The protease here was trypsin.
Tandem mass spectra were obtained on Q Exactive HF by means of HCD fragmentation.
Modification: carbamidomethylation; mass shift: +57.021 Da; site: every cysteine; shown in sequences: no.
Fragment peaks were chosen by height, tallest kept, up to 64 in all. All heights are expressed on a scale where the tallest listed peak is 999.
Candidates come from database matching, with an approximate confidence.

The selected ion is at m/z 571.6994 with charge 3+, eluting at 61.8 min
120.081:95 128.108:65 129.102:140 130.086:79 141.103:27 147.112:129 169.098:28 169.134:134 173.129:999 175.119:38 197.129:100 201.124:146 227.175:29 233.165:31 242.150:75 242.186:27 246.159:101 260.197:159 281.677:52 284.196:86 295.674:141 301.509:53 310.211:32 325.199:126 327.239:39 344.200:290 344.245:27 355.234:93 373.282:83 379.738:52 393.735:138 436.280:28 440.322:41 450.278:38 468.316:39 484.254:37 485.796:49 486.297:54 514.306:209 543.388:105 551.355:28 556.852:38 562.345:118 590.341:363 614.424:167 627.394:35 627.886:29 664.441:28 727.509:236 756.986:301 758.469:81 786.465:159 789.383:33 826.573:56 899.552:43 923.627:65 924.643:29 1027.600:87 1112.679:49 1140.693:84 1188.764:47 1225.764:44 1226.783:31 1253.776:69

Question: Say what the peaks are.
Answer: 129.102 [y1-H2O], 130.086 [y1-NH3], 147.112 [y1], 173.129 [a2], 201.124 [b2], 242.150 [int LAG], 242.186 [y2-H2O], 260.197 [y2], 284.196 [int VLA], 310.211 [int PVL], 325.199 [int PAR], 355.234 [int LAGL], 373.282 [y3], 543.388 [y5], 551.355 [int PVLAGL], 590.341 [int PARPPA], 614.424 [y6], 727.509 [y7], 756.986 [y15++], 826.573 [y8], 923.627 [y9], 1188.764 [y12]

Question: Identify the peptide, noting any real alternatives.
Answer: SLPARPPAPVLAGLLLK [firm]

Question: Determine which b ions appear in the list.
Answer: b2.

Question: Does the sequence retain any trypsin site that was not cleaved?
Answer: Missed cleavages: none.

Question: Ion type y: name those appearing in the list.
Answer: y1, y2, y3, y5, y6, y7, y8, y9, y12 and y15.

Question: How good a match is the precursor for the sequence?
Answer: The deviation from the calculated m/z of 571.6977 is +3.0 ppm.